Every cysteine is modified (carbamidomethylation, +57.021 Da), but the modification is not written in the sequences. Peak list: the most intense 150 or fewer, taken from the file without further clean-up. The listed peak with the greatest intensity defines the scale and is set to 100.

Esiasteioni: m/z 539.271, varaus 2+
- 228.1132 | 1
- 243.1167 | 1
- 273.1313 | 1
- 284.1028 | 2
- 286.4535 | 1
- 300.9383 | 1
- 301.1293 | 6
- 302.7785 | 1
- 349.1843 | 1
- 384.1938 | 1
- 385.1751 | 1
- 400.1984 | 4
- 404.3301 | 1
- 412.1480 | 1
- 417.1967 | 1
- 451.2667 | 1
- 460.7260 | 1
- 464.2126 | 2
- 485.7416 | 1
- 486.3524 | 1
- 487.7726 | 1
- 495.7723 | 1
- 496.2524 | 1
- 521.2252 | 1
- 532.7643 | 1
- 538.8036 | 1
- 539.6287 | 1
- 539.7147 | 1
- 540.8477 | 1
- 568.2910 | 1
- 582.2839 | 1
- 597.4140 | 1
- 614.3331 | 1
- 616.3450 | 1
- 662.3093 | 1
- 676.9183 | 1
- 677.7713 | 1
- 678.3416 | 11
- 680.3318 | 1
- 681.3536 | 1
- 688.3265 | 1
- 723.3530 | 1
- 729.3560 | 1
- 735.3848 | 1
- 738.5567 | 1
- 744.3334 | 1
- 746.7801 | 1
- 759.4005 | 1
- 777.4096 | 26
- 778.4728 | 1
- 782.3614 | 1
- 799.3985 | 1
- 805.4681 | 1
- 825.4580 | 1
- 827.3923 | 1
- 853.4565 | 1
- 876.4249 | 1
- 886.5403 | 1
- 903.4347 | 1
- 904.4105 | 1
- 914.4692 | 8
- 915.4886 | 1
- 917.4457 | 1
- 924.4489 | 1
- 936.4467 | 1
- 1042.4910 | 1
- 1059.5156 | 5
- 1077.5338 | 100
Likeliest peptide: YHVK[hydroxyisobutyryl]DSSR
Est. probability: 90%
Modified residues: hydroxyisobutyrylation on K4
Elemental formula: C46H72N14O16
Calculated mass: 1076.5251 Da
Share of listed intensity explained: 88%
Bonds covered: 5 of 7
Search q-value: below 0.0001
Species: Mus musculus
Neutral mass: 1076.527 Da
Order not shown by the fragments: S6-R8
Assignments: {"273.1313": "a2", "301.1293": "b2", "349.1843": "y3", "400.1984": "b3", "417.1967": "internal K[hydroxyisobutyryl]DS", "451.2667": "internal HVK[hydroxyisobutyryl]", "464.2126": "y4", "614.3331": "b4", "678.3416": "y5", "729.3560": "b5", "759.4005": "y6-H2O", "777.4096": "y6", "914.4692": "y7", "1077.5338": "precursor"}

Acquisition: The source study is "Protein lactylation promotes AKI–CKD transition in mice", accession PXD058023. The biological source of the sample is Mus musculus. Kidney tissue ground in liquid nitrogen and lysed in 8 M urea with deacetylase inhibitors (NAM, TSA). Proteins reduced with DTT, alkylated with iodoacetamide and digested with trypsin. Lactyl-lysine peptides enriched, analysed by LC-MS/MS on a timsTOF Pro. Conditions of this sample: material: kidney. Proteolysis was carried out with trypsin. Measurements were performed with timsTOF Pro as the instrument. Note that fragments of known charge are reported as if singly charged.